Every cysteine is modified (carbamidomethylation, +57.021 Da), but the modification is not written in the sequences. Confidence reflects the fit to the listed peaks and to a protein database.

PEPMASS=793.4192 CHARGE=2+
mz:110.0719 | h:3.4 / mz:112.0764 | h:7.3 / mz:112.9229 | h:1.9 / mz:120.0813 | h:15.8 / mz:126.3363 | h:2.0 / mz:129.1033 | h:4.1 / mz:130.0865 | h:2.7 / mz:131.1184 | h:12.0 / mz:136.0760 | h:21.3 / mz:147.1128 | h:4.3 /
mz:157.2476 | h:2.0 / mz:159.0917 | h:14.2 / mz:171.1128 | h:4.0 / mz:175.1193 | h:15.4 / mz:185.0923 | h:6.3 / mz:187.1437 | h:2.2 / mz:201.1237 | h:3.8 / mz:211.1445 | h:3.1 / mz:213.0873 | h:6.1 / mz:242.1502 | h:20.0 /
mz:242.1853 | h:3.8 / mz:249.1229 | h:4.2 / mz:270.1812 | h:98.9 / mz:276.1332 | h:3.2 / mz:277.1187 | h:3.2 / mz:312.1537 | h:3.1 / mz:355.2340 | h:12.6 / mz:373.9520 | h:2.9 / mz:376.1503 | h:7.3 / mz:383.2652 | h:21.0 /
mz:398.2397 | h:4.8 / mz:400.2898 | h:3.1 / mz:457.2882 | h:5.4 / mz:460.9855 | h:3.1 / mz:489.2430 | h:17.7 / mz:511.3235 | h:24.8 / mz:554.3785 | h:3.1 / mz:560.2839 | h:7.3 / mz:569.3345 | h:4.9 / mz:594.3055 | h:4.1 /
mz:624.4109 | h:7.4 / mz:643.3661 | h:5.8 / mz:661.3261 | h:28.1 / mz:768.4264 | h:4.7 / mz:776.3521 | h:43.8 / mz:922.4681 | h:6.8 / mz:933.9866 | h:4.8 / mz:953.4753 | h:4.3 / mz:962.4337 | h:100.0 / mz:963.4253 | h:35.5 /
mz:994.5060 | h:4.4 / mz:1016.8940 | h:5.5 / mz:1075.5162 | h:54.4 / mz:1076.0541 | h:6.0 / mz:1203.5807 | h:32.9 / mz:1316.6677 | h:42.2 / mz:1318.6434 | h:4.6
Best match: [Acetyl]-VKLQIWDTAGQER
How sure: 98%
Also possible: nothing close
Modifications: acetylation on the N-terminus
Error: -1.4 ppm
Explained intensity: 70%
Bond coverage: 9 of 12
Neutral mass: 1584.824 Da
Residues whose order the peaks leave open: V1-K2, G10-E12
Ions assigned: 175.12 = y1+, 489.24 = y4+, 560.28 = y5+, 661.33 = y6+, 776.35 = y7+, 962.43 = y8+, 1075.52 = y9+, 1203.58 = y10+, 1316.67 = y11+, 270.18 = b2+, 383.27 = b3+, 511.32 = b4+, 624.41 = b5+, 242.19 = a2+, 242.15 = internal-LQ, 355.23 = internal-LQI, 159.09 = Imm-W

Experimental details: Sample: Homo sapiens. Digestion: trypsin. Note that fragmentation was by HCD.